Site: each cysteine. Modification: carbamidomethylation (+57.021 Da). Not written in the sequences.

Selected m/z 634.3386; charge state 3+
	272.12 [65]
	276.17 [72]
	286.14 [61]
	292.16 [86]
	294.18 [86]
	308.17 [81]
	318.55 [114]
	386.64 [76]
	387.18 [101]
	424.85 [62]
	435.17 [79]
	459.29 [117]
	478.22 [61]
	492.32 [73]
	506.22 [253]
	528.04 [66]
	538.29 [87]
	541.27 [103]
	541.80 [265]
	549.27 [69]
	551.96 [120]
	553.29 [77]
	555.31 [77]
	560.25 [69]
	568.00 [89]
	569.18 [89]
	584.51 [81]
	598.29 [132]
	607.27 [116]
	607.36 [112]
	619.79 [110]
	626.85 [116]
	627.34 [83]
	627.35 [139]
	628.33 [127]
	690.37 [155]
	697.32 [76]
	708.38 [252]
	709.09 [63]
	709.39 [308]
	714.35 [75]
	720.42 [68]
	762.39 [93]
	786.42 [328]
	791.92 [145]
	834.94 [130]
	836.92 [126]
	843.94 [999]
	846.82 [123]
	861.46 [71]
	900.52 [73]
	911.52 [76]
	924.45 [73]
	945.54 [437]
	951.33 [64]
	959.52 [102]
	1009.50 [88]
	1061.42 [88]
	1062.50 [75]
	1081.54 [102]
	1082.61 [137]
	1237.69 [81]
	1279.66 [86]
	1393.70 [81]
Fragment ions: 294.18 y2 +FK | 492.32 y4 +VV | 720.42 y6 +LD | 945.54 y8 +PQ | 1082.61 y9 +H | 541.80 y9^2 | 626.85 y11^2 +AV | 708.38 y12^2 +Y | 786.42 y14^2 +GV | 843.94 y15^2 +D | 387.18 b4 | 276.17 y2-18 | 834.94 y15-18^2 | 628.33 precursor-18^3 | 286.14 internal LDG | 308.17 internal AVH | 553.29 internal PQLDV | 627.35 y11^2 isotope
Plausible peptides:
1. TLDGVYAVHPQLDVVFK: 99%
Modifications: none
Molecular formula: C89H137N21O25
Calculated monoisotopic mass: 1900.0094 Da
Precursor mass error: -8.1 ppm
Cleavages seen: 10 of 16
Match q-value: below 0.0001
Residues whose order the peaks leave open: T1-L2, A7-V8, P10-Q11, L12-D13, F16-K17

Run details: Experimental condition: organism: Macaca fascicularis; material: sperm. Peptides were generated by digestion with trypsin. Instrument used: timsTOF Pro.